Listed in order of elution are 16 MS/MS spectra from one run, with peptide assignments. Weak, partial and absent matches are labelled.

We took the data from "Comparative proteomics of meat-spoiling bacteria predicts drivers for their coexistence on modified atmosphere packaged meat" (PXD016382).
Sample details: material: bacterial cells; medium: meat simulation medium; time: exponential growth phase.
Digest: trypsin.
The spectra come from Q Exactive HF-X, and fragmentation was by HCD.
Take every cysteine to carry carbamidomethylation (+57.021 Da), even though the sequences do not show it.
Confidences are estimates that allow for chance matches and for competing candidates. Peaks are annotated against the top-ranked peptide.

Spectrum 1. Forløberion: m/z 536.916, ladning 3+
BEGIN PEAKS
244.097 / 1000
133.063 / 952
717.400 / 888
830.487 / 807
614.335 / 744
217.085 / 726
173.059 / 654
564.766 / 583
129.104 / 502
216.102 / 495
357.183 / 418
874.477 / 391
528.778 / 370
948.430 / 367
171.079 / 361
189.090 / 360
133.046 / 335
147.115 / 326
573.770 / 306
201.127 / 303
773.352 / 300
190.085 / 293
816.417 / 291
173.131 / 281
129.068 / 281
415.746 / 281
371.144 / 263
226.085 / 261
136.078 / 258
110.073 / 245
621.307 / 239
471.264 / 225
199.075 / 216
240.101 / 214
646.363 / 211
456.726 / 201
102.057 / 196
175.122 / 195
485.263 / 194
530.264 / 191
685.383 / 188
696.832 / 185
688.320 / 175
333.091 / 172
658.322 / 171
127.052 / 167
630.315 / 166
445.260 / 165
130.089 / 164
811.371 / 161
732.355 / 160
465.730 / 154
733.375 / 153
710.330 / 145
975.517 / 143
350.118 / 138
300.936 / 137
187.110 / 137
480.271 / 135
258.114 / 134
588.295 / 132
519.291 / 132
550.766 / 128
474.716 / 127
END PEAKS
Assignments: 133.063 = y1, 217.085 = b2, 173.059 = y2-17, 564.766 = b11-18(2+), 948.430 = b9, 189.090 = a2, 133.046 = Imm-C(cam), 573.770 = b11(2+), 190.085 = y2, 110.073 = Imm-H, 621.307 = b12-18(2+), 199.075 = b2-18, 102.057 = Imm-E, 696.832 = y13(2+), 688.320 = y13-17(2+), 333.091 = y3-17, 630.315 = b12(2+), 811.371 = b8, 710.330 = b13(2+), 350.118 = y3, 474.716 = b9(2+)
Plausible peptides:
1. TDVGTHAEHPTLCGN (0.99)
Elemental formula: C65H101N21O25S
Explained intensity: 35%
Species: Brochothrix thermosphacta
Observed mass: 1607.726 Da
Specificity: one end was not made by the enzyme

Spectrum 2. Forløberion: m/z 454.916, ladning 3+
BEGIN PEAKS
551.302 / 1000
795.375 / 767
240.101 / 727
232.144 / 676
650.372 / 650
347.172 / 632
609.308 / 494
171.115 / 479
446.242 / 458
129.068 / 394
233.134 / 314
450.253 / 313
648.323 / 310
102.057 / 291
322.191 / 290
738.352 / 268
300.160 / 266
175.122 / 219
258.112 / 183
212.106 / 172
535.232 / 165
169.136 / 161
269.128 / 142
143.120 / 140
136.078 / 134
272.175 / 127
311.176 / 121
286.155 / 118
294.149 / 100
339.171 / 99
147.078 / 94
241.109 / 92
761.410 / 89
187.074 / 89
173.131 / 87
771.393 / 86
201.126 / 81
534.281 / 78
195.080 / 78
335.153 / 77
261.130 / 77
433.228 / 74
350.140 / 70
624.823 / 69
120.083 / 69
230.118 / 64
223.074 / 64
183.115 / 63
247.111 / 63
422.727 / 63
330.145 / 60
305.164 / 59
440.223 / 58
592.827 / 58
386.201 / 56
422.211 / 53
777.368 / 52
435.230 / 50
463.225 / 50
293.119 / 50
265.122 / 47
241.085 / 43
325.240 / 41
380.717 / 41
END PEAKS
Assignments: nothing assigned
Plausible peptides: not identified
Observed mass: 1361.726 Da

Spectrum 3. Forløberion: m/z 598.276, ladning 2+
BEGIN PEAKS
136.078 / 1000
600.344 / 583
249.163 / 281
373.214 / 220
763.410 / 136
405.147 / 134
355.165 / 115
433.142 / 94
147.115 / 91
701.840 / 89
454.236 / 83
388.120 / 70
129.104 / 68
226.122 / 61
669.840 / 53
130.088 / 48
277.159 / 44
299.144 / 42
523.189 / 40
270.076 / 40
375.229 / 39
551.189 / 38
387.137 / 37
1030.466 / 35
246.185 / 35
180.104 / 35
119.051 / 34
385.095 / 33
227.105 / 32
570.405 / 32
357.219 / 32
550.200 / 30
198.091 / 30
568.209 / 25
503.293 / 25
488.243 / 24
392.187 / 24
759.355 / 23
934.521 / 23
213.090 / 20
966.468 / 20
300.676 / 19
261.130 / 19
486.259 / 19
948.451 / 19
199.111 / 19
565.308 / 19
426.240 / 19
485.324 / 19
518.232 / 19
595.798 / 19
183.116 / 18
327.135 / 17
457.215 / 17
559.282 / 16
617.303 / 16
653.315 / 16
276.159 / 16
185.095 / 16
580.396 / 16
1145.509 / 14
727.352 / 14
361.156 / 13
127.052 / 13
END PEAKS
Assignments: 136.078 = Imm-Y, 600.344 = y5, 763.410 = y6, 405.147 = a4, 355.165 = internal-PQE, 433.142 = b4, 147.115 = y1, 454.236 = internal-PQEV, 129.104 = y1-18, 226.122 = internal-PQ, 130.088 = y1-17, 270.076 = b3, 375.229 = y3, 246.185 = y2, 357.219 = y3-18, 503.293 = y4, 300.676 = y5(2+), 486.259 = y4-17, 518.232 = internal-YPQE, 127.052 = a2
Plausible peptides:
1. D[-18.0106]GDYYPQEVK (0.45)
2. DGD[-18.0106]YYPQEVK (0.45)
Same sequence; the site is what is uncertain.
Species: Brochothrix thermosphacta
Observed mass: 1194.537 Da

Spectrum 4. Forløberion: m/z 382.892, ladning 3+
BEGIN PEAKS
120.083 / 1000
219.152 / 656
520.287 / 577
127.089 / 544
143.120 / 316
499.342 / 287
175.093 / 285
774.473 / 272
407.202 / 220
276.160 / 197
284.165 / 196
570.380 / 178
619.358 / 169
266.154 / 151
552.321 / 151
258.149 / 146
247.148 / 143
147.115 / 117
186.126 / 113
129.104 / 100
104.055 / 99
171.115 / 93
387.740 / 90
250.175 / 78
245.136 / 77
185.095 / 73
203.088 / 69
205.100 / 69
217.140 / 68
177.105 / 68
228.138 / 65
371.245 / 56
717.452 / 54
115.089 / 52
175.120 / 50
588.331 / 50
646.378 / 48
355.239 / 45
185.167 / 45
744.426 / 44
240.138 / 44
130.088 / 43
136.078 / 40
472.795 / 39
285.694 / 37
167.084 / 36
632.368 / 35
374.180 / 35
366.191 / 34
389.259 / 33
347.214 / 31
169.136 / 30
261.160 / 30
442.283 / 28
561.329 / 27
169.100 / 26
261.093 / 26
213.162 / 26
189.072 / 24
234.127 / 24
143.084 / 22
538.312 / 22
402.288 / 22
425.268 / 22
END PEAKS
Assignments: 120.083 = Imm-F, 499.342 = y4, 175.093 = a2, 774.473 = y7, 570.380 = y5, 147.115 = y1, 129.104 = y1-18, 104.055 = Imm-M, 387.740 = y7(2+), 250.175 = y4(2+), 203.088 = b2, 228.138 = internal-GIG, 717.452 = y6, 130.088 = y1-17, 472.795 = y9(2+), 285.694 = y5(2+), 538.312 = y10(2+), 402.288 = y3
Plausible peptides:
1. AMGIGFAPVRK (0.99)
Elemental formula: C52H87N15O12S
Explained intensity: 36%
Species: Brochothrix thermosphacta
Observed mass: 1145.654 Da
Specificity: one end was not made by the enzyme

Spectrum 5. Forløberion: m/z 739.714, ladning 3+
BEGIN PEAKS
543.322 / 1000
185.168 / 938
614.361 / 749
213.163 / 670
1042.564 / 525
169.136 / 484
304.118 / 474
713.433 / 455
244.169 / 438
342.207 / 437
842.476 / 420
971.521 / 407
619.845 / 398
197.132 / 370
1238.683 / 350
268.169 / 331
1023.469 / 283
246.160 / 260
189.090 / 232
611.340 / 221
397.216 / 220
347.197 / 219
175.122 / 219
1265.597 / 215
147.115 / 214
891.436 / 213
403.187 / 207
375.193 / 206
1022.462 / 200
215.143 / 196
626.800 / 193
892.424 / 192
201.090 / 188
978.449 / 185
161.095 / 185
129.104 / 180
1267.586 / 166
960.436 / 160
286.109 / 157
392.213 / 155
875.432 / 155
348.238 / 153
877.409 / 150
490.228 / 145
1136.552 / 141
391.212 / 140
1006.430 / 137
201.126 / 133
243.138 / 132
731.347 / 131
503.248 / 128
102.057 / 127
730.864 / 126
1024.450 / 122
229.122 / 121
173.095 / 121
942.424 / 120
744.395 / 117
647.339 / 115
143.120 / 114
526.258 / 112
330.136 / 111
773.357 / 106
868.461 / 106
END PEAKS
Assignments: 543.322 = y5, 614.361 = y6, 1042.564 = y10, 304.118 = b3, 713.433 = y7, 842.476 = y8, 971.521 = y9, 619.845 = y12(2+), 1238.683 = y12, 268.169 = internal-PVA, 189.090 = b2, 397.216 = internal-PVAE, 347.197 = y3, 147.115 = y1, 403.187 = b4, 375.193 = a4, 978.449 = b10, 161.095 = a2, 129.104 = y1-18, 960.436 = b10-18, 286.109 = b3-18, 877.409 = b9, 102.057 = Imm-E, 526.258 = internal-PVAEE, 330.136 = internal-AEE
Plausible peptides:
1. TSDVSTSAQTPVAEEVAPVAEK picked at isotope +1 (0.99)
Elemental formula: C93H154N24O38
Explained intensity: 47%
Species: Brochothrix thermosphacta
Observed mass: 2216.120 Da (M+1 peak)

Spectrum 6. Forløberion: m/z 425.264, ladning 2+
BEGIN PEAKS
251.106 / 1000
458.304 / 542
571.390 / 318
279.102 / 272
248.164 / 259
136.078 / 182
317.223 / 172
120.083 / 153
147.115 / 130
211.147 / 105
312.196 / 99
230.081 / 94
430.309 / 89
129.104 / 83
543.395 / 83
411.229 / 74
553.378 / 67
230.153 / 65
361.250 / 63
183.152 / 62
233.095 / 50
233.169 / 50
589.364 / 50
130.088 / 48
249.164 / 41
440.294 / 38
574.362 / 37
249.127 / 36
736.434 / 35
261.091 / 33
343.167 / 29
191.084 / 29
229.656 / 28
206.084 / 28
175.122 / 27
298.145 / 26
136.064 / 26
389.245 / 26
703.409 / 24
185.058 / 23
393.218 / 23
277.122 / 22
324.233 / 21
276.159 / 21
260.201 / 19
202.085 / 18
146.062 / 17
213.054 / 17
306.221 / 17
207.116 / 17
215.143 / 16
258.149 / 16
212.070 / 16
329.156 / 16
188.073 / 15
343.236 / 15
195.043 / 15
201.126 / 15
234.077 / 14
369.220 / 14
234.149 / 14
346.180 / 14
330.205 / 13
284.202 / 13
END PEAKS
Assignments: 120.083 = Imm-F, 147.115 = y1, 129.104 = y1-18, 233.169 = a2, 589.364 = y5, 130.088 = y1-17, 574.362 = b5, 736.434 = y6, 389.245 = y3, 703.409 = b6, 276.159 = y2, 258.149 = y2-18
Plausible peptides:
1. IFTVIEK (0.65)
Observed mass: 848.513 Da

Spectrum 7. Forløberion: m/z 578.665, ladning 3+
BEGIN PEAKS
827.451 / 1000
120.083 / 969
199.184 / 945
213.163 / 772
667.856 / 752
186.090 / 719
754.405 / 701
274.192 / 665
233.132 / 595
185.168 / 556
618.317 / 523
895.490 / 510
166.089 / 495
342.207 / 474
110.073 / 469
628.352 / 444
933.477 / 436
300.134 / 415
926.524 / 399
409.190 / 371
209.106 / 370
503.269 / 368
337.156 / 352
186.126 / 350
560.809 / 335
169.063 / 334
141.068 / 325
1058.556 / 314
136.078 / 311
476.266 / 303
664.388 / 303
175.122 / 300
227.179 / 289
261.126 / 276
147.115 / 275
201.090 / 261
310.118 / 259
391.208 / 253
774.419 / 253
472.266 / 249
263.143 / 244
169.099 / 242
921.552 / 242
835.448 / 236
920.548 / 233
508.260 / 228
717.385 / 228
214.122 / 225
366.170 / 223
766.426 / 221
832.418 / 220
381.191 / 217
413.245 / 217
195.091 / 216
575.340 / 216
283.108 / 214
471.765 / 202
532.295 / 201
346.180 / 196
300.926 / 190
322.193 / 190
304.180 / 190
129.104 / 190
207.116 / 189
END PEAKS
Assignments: 199.184 = a2, 754.405 = y14(2+), 274.192 = y2, 110.073 = Imm-H, 933.477 = y8, 503.269 = y4, 664.388 = b13-18(2+), 175.122 = y1, 227.179 = b2, 508.260 = y9-17(2+)
Plausible peptides:
1. IIPAIGHVTTIDNDVR (0.90)
Elemental formula: C76H128N22O24
Explained intensity: 20%
Species: Brochothrix thermosphacta
Observed mass: 1732.973 Da
Specificity: one end was not made by the enzyme

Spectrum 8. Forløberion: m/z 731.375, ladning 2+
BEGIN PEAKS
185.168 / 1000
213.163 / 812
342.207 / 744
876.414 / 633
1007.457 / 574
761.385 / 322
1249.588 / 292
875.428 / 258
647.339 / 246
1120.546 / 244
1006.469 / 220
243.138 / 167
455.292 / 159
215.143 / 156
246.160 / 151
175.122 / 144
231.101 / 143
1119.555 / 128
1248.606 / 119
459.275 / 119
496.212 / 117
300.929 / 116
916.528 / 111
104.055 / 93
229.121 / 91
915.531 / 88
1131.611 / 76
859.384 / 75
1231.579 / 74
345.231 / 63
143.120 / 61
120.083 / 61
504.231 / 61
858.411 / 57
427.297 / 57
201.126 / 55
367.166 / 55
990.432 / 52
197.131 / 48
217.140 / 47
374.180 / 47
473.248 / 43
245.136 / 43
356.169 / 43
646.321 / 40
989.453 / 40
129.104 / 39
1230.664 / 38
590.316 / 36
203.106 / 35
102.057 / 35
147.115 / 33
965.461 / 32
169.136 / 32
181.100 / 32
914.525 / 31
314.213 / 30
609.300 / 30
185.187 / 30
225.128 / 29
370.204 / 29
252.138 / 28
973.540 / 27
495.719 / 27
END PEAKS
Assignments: 185.168 = a2, 213.163 = b2, 342.207 = b3, 876.414 = y8, 1007.457 = y9, 761.385 = y7, 1249.588 = y11, 647.339 = y6, 1120.546 = y10, 243.138 = internal-EL, 455.292 = b4, 215.143 = internal-EL-28, 246.160 = y2, 175.122 = y1, 459.275 = y4, 104.055 = Imm-M, 229.121 = internal-VE, 859.384 = y8-17, 1231.579 = y11-18, 345.231 = y3, 504.231 = y9(2+), 427.297 = a4, 201.126 = internal-VE-28, 990.432 = y9-17, 217.140 = internal-LM-28, 374.180 = internal-ELM, 473.248 = internal-VELM, 245.136 = internal-LM, 356.169 = internal-ELM-18, 590.316 = y5, 102.057 = Imm-E, 314.213 = a3, 225.128 = internal-EL-18, 495.719 = y9-17(2+)
Plausible peptides:
1. LVELMN[+0.9840]NGMNVAR (0.90)
2. LVELMNN[+0.9840]GMNVAR (0.05)
Same sequence; the site is what is uncertain.
Elemental formula: C60H104N18O20S2
Explained intensity: 76%
Species: Brochothrix thermosphacta
Observed mass: 1460.735 Da

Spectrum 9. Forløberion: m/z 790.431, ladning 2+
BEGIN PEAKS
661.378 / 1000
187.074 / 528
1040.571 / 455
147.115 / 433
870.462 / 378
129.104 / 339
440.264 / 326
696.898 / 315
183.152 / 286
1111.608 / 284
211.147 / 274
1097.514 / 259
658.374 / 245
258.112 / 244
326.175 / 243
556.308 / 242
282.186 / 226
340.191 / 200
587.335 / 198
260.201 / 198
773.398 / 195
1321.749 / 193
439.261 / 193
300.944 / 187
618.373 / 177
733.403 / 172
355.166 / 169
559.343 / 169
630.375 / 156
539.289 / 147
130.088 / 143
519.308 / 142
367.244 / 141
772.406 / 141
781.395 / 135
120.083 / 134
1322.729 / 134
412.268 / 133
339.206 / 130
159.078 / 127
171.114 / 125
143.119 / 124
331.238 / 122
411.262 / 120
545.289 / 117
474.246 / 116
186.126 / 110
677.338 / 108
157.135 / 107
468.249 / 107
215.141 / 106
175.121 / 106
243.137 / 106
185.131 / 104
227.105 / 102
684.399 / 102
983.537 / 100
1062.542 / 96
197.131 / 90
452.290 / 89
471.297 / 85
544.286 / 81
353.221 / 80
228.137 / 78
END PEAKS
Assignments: 661.378 = y13(2+), 187.074 = b2, 1040.571 = y10, 147.115 = y1, 870.462 = y8, 129.104 = y1-18, 696.898 = y14(2+), 183.152 = internal-PL-28, 1111.608 = y11, 211.147 = internal-PL, 258.112 = b3, 556.308 = y11(2+), 282.186 = internal-APL, 260.201 = y2, 1321.749 = y13, 618.373 = y6, 733.403 = y7, 355.166 = b4, 539.289 = b6, 130.088 = y1-17, 519.308 = y5, 339.206 = internal-PLAG, 159.078 = a2, 171.114 = internal-GI, 143.119 = internal-GI-28, 331.238 = y3, 157.135 = internal-LA-28, 468.249 = b5, 185.131 = internal-LA, 452.290 = internal-PLAGI, 353.221 = internal-APLA
Plausible peptides:
1. GEAPLAGIHDVGMALK picked at isotope +1 (0.99)
Elemental formula: C69H115N19O21S
Explained intensity: 61%
Species: Brochothrix thermosphacta
Observed mass: 1578.847 Da (M+1 peak)

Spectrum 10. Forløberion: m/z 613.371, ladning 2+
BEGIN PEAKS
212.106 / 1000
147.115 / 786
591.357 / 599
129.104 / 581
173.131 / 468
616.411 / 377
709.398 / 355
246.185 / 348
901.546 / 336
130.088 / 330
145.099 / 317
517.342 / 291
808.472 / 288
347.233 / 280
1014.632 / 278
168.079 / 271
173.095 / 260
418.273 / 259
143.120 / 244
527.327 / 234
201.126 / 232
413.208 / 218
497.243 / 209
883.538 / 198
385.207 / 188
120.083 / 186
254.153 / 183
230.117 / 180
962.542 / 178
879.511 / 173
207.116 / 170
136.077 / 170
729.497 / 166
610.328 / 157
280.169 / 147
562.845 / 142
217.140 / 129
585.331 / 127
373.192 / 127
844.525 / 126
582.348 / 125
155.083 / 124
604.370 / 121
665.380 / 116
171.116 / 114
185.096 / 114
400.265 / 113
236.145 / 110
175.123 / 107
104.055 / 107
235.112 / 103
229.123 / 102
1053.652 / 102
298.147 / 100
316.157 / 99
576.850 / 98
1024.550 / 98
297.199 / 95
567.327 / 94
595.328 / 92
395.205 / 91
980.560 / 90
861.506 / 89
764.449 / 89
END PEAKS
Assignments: 212.106 = b3, 147.115 = y1, 129.104 = y1-18, 173.131 = internal-TV-28, 616.411 = y6, 709.398 = b8, 246.185 = y2, 901.546 = y9, 130.088 = y1-17, 145.099 = internal-AT-28, 517.342 = y5, 808.472 = b9, 347.233 = y3, 1014.632 = y10, 173.095 = internal-AT, 418.273 = y4, 143.120 = internal-GI-28, 527.327 = y11-18(2+), 201.126 = internal-TV, 497.243 = b6, 883.538 = y9-18, 962.542 = b11-18, 879.511 = b10, 729.497 = y7, 610.328 = b7, 562.845 = y12-18(2+), 844.525 = y8, 155.083 = b2, 604.370 = parent-18(2+), 171.116 = internal-GI, 400.265 = y4-18, 229.123 = internal-DI, 1053.652 = y11-18, 980.560 = b11
Plausible peptides:
1. T[-18.0106]AGIGDIVVATVK (0.25)
2. TAGIGD[-18.0106]IVVATVK (0.05)
Same sequence; the site is what is uncertain.
Observed mass: 1224.727 Da

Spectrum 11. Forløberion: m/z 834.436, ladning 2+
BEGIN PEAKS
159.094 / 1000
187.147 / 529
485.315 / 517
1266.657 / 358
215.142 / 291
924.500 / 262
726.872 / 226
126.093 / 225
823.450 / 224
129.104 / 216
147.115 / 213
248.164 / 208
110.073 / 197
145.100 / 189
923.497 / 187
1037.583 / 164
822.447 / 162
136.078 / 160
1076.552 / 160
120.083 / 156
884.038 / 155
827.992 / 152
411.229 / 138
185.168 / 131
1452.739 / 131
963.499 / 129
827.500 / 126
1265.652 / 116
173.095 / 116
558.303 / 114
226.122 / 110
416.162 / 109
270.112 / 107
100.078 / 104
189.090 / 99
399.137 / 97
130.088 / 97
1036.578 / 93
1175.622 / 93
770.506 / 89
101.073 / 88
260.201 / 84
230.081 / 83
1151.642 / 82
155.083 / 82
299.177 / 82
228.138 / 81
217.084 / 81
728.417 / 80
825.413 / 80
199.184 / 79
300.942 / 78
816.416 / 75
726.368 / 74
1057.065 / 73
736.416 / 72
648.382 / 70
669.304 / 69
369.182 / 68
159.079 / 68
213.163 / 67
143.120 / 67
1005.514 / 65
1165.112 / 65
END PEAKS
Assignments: 129.104 = y1-18, 147.115 = y1, 248.164 = y2, 110.073 = Imm-H, 136.078 = Imm-Y, 1076.552 = y9, 120.083 = Imm-F, 411.229 = y3, 558.303 = y4, 130.088 = y1-17, 1175.622 = y10, 101.073 = Imm-Q, 228.138 = b2, 728.417 = y6, 1005.514 = y8
Plausible peptides:
1. LNHQVANYGLFYTK (0.90)
Elemental formula: C78H114N20O21
Explained intensity: 21%
Observed mass: 1666.857 Da
Specificity: one end was not made by the enzyme

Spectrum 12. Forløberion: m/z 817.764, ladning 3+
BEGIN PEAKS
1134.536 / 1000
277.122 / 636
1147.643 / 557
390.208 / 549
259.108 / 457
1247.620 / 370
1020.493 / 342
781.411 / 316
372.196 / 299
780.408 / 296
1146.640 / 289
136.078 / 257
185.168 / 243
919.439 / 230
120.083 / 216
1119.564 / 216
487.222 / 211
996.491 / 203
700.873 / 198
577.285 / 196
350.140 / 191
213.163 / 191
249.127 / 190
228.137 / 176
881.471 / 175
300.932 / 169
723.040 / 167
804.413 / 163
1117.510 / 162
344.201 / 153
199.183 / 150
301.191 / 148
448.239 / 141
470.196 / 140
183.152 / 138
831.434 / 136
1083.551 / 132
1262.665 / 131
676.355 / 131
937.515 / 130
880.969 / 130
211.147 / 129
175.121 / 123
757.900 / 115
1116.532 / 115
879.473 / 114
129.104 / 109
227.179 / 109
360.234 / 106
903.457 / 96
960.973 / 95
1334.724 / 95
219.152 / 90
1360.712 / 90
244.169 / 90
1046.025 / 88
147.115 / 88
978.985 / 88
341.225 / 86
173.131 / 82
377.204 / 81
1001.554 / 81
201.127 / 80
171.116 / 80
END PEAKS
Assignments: 136.078 = Imm-Y, 185.168 = a2, 120.083 = Imm-F, 1119.564 = y19(2+), 487.222 = y4-17, 996.491 = y17(2+), 700.873 = b12-17(2+), 213.163 = b2, 175.121 = y1, 360.234 = b3, 903.457 = y15(2+), 960.973 = y16(2+), 1046.025 = y18(2+)
Plausible peptides:
1. VIFVADYIEPNREFPGVEEAR picked at isotope +1 (0.90)
Elemental formula: C112H168N28O34
Explained intensity: 18%
Observed mass: 2450.270 Da (M+1 peak)

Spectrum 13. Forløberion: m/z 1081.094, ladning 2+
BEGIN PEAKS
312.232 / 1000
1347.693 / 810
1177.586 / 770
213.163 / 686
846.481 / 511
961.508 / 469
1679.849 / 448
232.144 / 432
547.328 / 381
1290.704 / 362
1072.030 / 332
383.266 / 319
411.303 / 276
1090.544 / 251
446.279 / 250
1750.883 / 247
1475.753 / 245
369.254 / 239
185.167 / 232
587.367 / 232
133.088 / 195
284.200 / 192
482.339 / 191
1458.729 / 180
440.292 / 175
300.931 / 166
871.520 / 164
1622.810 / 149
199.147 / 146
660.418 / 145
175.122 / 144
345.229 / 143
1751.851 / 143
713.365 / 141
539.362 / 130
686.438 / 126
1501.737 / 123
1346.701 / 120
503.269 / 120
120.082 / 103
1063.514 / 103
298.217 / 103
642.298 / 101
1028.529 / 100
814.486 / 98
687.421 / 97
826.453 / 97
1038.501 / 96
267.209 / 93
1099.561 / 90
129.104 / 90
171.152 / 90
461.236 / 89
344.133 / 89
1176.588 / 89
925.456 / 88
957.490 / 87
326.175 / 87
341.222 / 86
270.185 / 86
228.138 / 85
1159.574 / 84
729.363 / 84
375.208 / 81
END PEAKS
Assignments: 312.232 = b3, 1347.693 = y13, 1177.586 = y11, 213.163 = b2, 846.481 = y8, 961.508 = y9, 1679.849 = y16, 232.144 = y2, 547.328 = y5, 411.303 = b4, 1090.544 = y10, 446.279 = y4, 1750.883 = y17, 1475.753 = y14, 369.254 = internal-VVVA, 185.167 = a2, 482.339 = b5, 1458.729 = y14-17, 871.520 = b9, 1622.810 = y15, 199.147 = internal-VV, 660.418 = y6, 175.122 = y1, 345.229 = y3, 539.362 = b6, 686.438 = b7, 120.082 = Imm-F, 298.217 = internal-VVV, 814.486 = b8, 171.152 = internal-VV-28, 270.185 = internal-VVA, 228.138 = internal-VAG, 1159.574 = y11-18, 375.208 = internal-VAGF
Plausible peptides:
1. IVVVAGFQGLSEN[+0.9840]GEITTLGR (0.99)
Elemental formula: C95H157N25O32
Explained intensity: 69%
Observed mass: 2160.173 Da

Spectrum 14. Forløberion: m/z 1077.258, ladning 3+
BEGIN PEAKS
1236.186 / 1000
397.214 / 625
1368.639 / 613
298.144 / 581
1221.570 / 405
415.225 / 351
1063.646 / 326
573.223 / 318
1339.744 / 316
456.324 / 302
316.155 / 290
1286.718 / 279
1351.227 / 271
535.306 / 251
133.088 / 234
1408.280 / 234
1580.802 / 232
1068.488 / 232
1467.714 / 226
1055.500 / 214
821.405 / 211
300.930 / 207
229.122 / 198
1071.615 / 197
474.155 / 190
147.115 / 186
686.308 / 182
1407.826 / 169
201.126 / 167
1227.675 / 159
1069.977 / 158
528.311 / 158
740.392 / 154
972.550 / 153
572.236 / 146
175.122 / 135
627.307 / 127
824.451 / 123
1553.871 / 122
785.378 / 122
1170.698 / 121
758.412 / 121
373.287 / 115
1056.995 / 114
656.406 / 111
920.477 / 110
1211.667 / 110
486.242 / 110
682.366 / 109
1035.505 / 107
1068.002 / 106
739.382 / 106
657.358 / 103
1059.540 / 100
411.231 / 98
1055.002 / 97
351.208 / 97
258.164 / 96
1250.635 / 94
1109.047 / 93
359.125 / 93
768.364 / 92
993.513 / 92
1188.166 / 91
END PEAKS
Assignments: 1236.186 = y21(2+), 397.214 = b4-18, 298.144 = b3-18, 415.225 = b4, 316.155 = b3, 1286.718 = y22(2+), 1351.227 = y23(2+), 229.122 = b2, 1071.615 = y9, 147.115 = y1, 201.126 = a2, 1227.675 = y21-17(2+), 528.311 = b5, 740.392 = b7-18, 972.550 = y8, 1170.698 = y10, 373.287 = y3, 657.358 = b6
Plausible peptides:
1. DLSVIETPPANRYPIQTYVVEQNDILIK picked at isotope +1 (0.90)
Elemental formula: C146H234N36O46
Explained intensity: 39%
Species: Brochothrix thermosphacta
Observed mass: 3228.752 Da (M+1 peak)

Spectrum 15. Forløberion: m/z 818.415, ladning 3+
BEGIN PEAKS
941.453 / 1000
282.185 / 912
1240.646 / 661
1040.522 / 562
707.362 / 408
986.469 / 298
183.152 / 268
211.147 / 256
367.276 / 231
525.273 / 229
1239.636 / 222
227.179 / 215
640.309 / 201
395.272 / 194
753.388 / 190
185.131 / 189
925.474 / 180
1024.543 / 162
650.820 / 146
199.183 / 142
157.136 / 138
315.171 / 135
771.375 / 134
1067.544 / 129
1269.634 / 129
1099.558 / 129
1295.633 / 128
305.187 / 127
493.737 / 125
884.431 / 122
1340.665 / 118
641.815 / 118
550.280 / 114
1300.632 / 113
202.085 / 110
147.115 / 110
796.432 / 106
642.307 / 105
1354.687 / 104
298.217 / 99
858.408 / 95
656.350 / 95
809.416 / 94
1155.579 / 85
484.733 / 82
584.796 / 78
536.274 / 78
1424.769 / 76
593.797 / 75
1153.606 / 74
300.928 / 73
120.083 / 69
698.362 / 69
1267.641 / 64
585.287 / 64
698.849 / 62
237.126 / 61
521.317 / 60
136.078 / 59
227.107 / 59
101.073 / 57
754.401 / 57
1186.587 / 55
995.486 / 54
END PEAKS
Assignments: 941.453 = y9, 1040.522 = y10, 707.362 = b13(2+), 986.469 = b9, 525.273 = y5, 640.309 = y6, 753.388 = y7, 185.131 = b2, 650.820 = b12(2+), 157.136 = a2, 315.171 = internal-ISN, 771.375 = b7, 1099.558 = b10, 305.187 = y3, 493.737 = b9(2+), 884.431 = y8, 641.815 = b12-18(2+), 550.280 = b10(2+), 1300.632 = b12, 202.085 = internal-SN, 147.115 = y1, 642.307 = b12-17(2+), 1354.687 = y13, 858.408 = b8, 656.350 = b6, 484.733 = b9-18(2+), 584.796 = b11-18(2+), 593.797 = b11(2+), 1153.606 = y11, 698.362 = b13-18(2+), 585.287 = b11-17(2+), 698.849 = b13-17(2+), 136.078 = Imm-Y, 101.073 = Imm-Q, 1186.587 = b11
Plausible peptides:
1. ALGREEN[+0.9840]SQISNLVGMLDGYSAK (0.99)
Elemental formula: C103H169N29O38S
Explained intensity: 54%
Observed mass: 2452.223 Da

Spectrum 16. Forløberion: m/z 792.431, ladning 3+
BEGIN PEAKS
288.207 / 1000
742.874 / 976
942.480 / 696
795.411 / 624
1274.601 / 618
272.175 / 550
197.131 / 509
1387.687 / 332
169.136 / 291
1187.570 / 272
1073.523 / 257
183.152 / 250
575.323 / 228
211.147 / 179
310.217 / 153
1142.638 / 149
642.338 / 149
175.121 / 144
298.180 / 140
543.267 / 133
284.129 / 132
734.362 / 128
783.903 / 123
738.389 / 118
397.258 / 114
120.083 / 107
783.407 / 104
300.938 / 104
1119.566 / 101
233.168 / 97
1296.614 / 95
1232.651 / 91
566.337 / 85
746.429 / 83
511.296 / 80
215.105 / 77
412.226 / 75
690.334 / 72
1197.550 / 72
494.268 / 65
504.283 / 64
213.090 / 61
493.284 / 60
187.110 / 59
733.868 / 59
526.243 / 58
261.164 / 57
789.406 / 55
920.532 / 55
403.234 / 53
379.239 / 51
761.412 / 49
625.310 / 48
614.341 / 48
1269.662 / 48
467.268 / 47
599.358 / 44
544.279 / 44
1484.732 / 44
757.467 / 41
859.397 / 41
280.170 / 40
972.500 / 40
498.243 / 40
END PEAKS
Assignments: 272.175 = y2, 1142.638 = y10, 175.121 = y1, 120.083 = Imm-F, 1119.566 = b10, 233.168 = a2, 1232.651 = b11, 746.429 = y6, 261.164 = b2, 599.358 = y5
Plausible peptides:
1. FLGGIKEMQDIPDALFIVDPR picked at isotope +1 (0.85)
Elemental formula: C109H172N26O31S
Explained intensity: 13%
Species: Brochothrix thermosphacta
Observed mass: 2374.271 Da (M+1 peak)